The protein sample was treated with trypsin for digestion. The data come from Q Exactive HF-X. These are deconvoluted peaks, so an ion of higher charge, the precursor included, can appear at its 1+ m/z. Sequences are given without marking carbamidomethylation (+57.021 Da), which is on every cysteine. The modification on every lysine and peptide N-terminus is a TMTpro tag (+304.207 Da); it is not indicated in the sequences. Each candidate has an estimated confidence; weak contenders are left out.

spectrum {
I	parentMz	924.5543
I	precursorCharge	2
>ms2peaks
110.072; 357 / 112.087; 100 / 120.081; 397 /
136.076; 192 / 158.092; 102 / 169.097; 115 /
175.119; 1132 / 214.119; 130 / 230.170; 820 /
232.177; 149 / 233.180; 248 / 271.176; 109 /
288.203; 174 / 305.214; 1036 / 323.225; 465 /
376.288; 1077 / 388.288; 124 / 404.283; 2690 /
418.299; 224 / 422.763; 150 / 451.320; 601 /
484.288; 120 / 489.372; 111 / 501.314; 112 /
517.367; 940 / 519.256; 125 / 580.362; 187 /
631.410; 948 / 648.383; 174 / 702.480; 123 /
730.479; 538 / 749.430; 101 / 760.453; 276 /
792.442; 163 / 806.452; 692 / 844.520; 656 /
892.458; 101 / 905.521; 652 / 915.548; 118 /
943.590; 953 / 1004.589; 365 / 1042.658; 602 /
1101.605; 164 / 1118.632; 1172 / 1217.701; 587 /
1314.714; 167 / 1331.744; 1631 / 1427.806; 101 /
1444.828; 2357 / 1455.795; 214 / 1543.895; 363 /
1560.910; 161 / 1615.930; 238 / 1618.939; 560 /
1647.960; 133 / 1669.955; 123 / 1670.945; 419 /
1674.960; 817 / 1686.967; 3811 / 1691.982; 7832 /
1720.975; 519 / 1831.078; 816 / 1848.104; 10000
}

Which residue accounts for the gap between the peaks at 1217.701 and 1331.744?
Subtraction gives 114.043, which matches the residue mass of asparagine (N) (114.043).

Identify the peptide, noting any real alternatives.
VINVNVVGTFNVIR, high

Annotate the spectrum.
  175.119 y1
  288.203 y2
  501.314 y4
  648.383 y5
  749.430 y6
  806.452 y7
  905.521 y8
  1004.589 y9
  1118.632 y10
  1217.701 y11
  1331.744 y12
  1444.828 y13
  404.283 b1
  517.367 b2
  631.410 b3
  730.479 b4
  844.520 b5
  943.590 b6
  1042.658 b7
  1560.910 b12
  158.092 y1-NH3
  271.176 y2-NH3
  484.288 y4-NH3
  1101.605 y10-NH3
  1314.714 y12-NH3
  1427.806 y13-NH3
  1543.895 b12-NH3
  376.288 a1
  489.372 a2
  702.480 a4
  915.548 p-H2O 2+
  1848.104 p
  112.087 imm R-NH3
  120.081 imm F
  305.214 whole tag

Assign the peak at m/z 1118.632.
The peak at m/z 1118.632 belongs to y10, i.e. the last 10 residues (NVVGTFNVIR), charge 1+.

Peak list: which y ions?
y1, y2, y4, y5, y6, y7, y8, y9, y10, y11, y12 and y13.

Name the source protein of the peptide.
3-hydroxyacyl-CoA dehydrogenase type-2 (HSD17B10, A0A9F2KV53), residues 117 to 130.